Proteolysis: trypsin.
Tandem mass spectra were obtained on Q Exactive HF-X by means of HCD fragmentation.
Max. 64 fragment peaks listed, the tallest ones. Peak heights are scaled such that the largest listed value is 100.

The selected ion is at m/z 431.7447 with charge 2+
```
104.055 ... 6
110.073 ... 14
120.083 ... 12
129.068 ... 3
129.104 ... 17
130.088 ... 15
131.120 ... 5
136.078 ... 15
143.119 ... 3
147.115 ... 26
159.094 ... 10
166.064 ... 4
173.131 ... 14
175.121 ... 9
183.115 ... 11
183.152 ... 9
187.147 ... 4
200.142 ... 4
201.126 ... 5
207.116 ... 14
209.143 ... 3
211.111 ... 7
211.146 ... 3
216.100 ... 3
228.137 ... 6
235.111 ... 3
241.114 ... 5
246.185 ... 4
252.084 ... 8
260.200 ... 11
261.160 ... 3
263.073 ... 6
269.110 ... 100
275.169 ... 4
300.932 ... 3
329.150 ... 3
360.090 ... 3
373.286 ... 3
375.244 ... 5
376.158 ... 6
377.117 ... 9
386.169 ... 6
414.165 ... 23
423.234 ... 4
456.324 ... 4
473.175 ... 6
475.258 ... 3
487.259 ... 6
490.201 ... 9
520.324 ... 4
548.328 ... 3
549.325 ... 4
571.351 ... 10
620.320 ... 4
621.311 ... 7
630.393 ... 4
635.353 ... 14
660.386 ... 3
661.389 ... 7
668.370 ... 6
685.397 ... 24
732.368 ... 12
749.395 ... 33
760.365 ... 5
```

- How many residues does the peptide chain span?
  Its length is 7 residues.

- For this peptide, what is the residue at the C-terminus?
  Lysine, i.e. K.

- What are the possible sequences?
  LNDM(+15.99)IIK
Match confidence: 0.98

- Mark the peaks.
  y1 147.115, y2 260.200, y3 373.286, y4 520.324, y5 635.353, y6 749.395, b2 228.137, b4 490.201, y1-H2O 129.104, y1-NH3 130.088, y4-CH4SO 456.324, y5-CH4SO 571.351, y6-CH4SO 685.397, y6-NH3 732.368, b2-NH3 211.111, b4-NH3 473.175, a2 200.142, p-NH3^2 423.234, int DM(+15.99)I 376.158, int NDM(+15.99) 377.117, imm(M) 104.055

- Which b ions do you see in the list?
  b2 and b4.

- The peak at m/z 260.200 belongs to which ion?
  The peak at m/z 260.200 is assigned to y2, which represents the last 2 residues (IK), charge 1+.

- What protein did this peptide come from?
  Dihydroxyacetone kinase family protein (C122C_1902, A0ABP2B2N0, Leuconostoc gasicomitatum), residues 476 to 482 (other genes whose proteins hold it: 1).

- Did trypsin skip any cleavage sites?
  No missed sites.